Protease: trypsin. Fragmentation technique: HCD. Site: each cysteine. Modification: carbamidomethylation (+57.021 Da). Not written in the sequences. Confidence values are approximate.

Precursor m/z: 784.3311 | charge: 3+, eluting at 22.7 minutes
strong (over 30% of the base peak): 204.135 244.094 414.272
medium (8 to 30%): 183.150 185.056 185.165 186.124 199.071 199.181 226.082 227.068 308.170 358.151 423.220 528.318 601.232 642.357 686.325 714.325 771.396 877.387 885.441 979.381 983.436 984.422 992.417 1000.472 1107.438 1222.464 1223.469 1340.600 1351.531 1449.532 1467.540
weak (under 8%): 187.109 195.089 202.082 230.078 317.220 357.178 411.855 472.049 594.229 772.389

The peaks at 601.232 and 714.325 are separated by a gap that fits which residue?
Gap of 113.093 observed, consistent with residue mass 113.084 for leucine or isoleucine (L/I).

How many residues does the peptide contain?
Residue count: 20.

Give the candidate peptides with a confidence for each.
DQYGHLYDDDEDNENNPIGK
Est. probability: 99%
Other contenders: n/a

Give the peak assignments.
- y2+, 204.14
- y3+, 317.22
- y4+, 414.27
- y5+, 528.32
- y6+, 642.36
- y7+, 771.40
- y8+, 885.44
- y9+, 1000.47
- b2+, 244.09
- b5+, 601.23
- b6+, 714.33
- b7+, 877.39
- b8+, 992.42
- b9+, 1107.44
- b10+, 1222.46
- b11+, 1351.53
- y2-H2O+, 186.12
- y2-NH3+, 187.11
- y9-NH3+, 983.44
- b2-H2O+, 226.08
- b2-NH3+, 227.07
- b12-NH3+, 1449.53
- a6+, 686.33
- int. GH, 195.09
- int. DN-CO, 202.08
- int. DN, 230.08
- int. GHL, 308.17
- int. YGH, 358.15
- b10+ isotope, 1223.47

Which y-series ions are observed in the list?
y2, y3, y4, y5, y6, y7, y8 and y9.